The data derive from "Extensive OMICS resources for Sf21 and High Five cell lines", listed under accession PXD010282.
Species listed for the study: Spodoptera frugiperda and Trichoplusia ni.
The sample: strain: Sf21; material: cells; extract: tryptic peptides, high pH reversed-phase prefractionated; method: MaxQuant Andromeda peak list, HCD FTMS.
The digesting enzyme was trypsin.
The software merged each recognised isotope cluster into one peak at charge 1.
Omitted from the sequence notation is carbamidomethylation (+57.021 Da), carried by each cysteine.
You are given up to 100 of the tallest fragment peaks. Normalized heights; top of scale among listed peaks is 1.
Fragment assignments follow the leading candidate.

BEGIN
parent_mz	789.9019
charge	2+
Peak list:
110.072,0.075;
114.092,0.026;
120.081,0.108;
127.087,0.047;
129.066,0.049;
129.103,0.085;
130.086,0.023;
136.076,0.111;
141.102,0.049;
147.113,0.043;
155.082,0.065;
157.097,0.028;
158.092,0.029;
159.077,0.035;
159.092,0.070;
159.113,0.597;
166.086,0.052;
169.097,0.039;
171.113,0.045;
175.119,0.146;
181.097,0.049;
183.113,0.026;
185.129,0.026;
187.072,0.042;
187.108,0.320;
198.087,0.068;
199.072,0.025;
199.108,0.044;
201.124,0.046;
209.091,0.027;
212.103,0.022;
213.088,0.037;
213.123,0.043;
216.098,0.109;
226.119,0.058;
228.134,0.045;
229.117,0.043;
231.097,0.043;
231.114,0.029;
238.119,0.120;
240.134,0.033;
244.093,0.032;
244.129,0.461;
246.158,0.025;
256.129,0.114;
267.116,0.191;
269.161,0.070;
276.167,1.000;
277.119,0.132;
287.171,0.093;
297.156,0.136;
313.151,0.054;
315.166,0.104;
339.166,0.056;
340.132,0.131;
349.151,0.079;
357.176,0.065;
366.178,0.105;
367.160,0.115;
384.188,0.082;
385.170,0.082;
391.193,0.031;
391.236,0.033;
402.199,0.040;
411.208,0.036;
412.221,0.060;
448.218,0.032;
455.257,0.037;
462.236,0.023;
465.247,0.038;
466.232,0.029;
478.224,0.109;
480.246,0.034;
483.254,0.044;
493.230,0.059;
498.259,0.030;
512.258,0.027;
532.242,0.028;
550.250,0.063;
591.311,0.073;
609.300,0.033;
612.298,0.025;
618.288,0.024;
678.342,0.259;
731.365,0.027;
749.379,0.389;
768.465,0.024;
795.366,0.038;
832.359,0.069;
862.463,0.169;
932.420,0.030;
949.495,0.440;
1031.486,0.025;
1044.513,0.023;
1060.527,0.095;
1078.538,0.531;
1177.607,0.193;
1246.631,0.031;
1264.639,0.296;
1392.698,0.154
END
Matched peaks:
276.167 y2
159.113 a2
1078.538 y10
244.129 b3
949.495 y9
749.379 y7
187.108 b2
1264.639 y12
678.342 y6
1177.607 y11
862.463 y8
1392.698 y14
175.119 y1
297.156 b4-H2O
216.098 int. GAS
478.224 y4
315.166 b4
1060.527 y10-H2O
287.171 a4
129.103 int. VG-CO
384.188 b5-H2O
591.311 y5
198.087 int. GAS-H2O
226.119 b3-H2O
129.066 int. GA
201.124 int. SL
228.134 int. VGA
483.254 b6-H2O
229.117 int. VE
402.199 b5
169.097 b2-H2O
159.077 int. AS
391.193 y3
1246.631 y12-H2O
158.092 y1-NH3
157.097 int. VG
731.365 y7-H2O
183.113 int. SL-H2O
185.129 int. LA
612.298 b7-H2O
Putative IDs: {"SVGASVESLASISDTR": "99%"}
PTMs: none | Elemental formula: C64H111N19O27 | Error: -0.3 ppm | Bond coverage: 14 of 15 | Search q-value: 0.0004 | Measured neutral mass: 1577.789 Da | Residues whose order the peaks leave open: S1-V2